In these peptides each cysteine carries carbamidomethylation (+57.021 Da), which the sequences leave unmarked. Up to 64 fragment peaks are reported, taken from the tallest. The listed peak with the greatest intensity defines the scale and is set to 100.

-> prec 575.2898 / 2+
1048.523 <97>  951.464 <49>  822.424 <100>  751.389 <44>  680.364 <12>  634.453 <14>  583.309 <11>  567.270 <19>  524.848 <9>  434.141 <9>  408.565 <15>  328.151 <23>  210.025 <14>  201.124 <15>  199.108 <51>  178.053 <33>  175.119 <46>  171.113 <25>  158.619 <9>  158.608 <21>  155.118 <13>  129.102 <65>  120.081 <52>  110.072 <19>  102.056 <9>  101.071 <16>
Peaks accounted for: 175.119 y1 | 567.270 y4 | 680.364 y5 | 751.389 y6 | 822.424 y7 | 951.464 y8 | 1048.523 y9 | 199.108 b2 | 328.151 b3 | 583.309 b6 | 171.113 a2 | 102.056 immonium E | 120.081 immonium F
Putative IDs:
1. TPEAALNFMR	0.99
Modified residues: none; Molecular formula: C50H80N14O15S; Theoretical neutral mass: 1148.5648 Da; Explained intensity: 68%; Backbone bonds with an ion: 7 of 9; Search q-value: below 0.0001; Observed mass: 1148.565 Da

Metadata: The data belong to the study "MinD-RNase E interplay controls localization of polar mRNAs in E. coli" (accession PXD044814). The specimen is from Escherichia coli. Sample conditions: strain: chi1488 (minicell-producing); material: minicells (cell poles); extract: anti-GFP pull-down of MS2-GFP-bound RNA, on-bead tryptic digest. Digestion: trypsin. Mass spectrometer: Q Exactive Plus. These are deconvoluted peaks, so an ion of higher charge, the precursor included, can appear at its 1+ m/z.